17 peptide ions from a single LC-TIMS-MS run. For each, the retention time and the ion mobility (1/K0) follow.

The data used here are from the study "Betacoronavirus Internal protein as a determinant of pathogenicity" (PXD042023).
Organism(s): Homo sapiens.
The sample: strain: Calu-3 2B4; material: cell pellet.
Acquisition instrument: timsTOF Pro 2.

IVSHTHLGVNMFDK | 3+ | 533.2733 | 25.6 min | 0.820
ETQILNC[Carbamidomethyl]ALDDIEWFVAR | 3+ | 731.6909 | 57.5 min | 0.946
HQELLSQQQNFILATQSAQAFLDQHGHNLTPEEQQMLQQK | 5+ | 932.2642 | 46.0 min | 1.115
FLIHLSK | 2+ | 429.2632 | 26.8 min | 0.811
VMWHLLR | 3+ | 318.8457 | 31.0 min | 0.708
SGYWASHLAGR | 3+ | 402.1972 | 21.8 min | 0.753
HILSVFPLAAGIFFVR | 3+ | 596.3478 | 55.0 min | 0.953
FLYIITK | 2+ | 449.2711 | 37.0 min | 0.809
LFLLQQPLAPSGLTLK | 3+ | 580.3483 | 50.4 min | 0.892
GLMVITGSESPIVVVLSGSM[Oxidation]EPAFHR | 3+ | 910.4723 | 51.1 min | 1.156
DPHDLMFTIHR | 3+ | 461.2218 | 30.7 min | 0.747
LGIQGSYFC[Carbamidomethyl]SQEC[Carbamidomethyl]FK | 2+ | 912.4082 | 38.6 min | 1.108
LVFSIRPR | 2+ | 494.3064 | 27.2 min | 0.870
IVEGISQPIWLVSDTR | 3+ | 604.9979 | 51.5 min | 0.884
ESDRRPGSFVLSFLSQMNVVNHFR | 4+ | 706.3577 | 50.3 min | 0.954
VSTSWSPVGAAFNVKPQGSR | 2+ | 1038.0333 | 37.1 min | 1.205
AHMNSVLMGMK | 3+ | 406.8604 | 23.6 min | 0.729